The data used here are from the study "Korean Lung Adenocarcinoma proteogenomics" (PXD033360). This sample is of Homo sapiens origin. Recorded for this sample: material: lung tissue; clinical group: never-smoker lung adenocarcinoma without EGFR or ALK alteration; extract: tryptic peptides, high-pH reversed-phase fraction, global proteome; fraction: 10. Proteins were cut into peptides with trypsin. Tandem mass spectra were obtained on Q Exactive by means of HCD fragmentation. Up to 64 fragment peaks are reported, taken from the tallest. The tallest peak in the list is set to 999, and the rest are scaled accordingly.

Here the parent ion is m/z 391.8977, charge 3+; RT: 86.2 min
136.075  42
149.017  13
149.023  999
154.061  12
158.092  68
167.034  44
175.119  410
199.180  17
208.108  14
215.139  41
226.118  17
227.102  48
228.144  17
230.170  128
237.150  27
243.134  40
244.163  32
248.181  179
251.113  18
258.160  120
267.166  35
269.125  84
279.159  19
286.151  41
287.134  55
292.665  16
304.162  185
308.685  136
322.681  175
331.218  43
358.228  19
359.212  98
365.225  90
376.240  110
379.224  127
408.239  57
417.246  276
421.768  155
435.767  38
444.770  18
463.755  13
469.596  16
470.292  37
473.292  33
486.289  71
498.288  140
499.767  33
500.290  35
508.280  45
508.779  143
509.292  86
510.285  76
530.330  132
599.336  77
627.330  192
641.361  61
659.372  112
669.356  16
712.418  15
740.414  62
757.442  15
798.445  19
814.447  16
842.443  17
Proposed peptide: [TMT6plex]-ERELIER
Estimated probability: 0.99
Mods: a TMT 6/10/11-plex tag on the N-terminus; Formula: C47[13C]4H89N14[15N]O16; Monoisotopic mass: 1172.6716 Da; Mass error: -0.3 ppm; Explained intensity: 48%; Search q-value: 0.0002; Protein: Calcium uniporter protein, mitochondrial (MCU, Q8NE86); Protein positions: 200-206; Species: Homo sapiens
Ions assigned: y1 at 175.119, y2 at 304.162, y3 at 417.246, y4 at 530.330, y5 at 659.372, y6(2+) at 408.239, b1 at 359.212, b2(2+) at 258.160, b3(2+) at 322.681, b4 at 757.442, b4(2+) at 379.224, b5(2+) at 435.767, b6(2+) at 500.290, y1-NH3 at 158.092, y2-H2O at 286.151, y2-NH3 at 287.134, y5-H2O at 641.361, y6-NH3 at 798.445, b2-NH3 at 498.288, b3-NH3 at 627.330, b4-NH3 at 740.414, a1 at 331.218, int EL-CO at 215.139, int EL at 243.134, whole tag at 230.170